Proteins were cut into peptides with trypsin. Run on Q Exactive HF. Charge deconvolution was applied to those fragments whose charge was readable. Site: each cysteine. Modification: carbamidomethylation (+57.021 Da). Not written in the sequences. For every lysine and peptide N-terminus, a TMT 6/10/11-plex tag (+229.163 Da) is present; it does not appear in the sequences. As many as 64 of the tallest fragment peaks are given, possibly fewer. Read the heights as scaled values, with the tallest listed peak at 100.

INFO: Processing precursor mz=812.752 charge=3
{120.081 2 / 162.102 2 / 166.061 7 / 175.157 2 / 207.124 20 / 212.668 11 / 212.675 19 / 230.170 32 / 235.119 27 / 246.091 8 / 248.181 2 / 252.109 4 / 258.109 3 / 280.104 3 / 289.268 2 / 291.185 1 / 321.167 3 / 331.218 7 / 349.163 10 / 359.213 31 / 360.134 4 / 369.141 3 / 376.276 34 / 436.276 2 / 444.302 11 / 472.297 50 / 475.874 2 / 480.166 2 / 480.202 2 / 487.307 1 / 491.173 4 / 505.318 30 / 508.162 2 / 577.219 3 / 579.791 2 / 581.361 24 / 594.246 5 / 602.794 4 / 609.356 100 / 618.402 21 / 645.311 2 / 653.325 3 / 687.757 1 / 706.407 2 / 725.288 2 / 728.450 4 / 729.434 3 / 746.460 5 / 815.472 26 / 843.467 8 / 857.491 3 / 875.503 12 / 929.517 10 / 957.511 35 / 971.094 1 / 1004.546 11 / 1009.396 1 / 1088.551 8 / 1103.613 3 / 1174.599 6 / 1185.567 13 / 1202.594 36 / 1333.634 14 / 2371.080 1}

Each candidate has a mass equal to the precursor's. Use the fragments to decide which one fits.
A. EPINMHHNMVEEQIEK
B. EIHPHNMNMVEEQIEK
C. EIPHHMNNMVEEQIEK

B. Tally of matched b and y ions: 11 for A, 16 for B and 14 for C.

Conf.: near certain
Annotated peaks: 207.12 = internal HP-CO, 230.17 = intact tag, 235.12 = internal HP, 246.09 = internal NM, 252.11 = internal HN, 258.11 = internal EQ, 331.22 = a1, 349.16 = internal PHN, 359.21 = b1, 360.13 = internal NMN, 376.28 = y1, 444.30 = a2, 472.30 = b2, 480.20 = internal PHNM, 487.31 = y2-H2O, 491.17 = internal NMNM, 505.32 = y2, 581.36 = a3, 594.25 = internal PHNMN, 609.36 = b3, 618.40 = y3, 706.41 = b4, 725.29 = internal PHNMNM, 728.45 = y4-H2O, 729.43 = y4-NH3, 746.46 = y4, 815.47 = a5, 843.47 = b5, 857.49 = y5-H2O, 875.50 = y5, 929.52 = a6, 957.51 = b6, 1004.55 = y6, 1088.55 = b7, 1103.61 = y7, 1174.60 = a8, 1185.57 = b8-NH3, 1202.59 = b8, 1333.63 = b9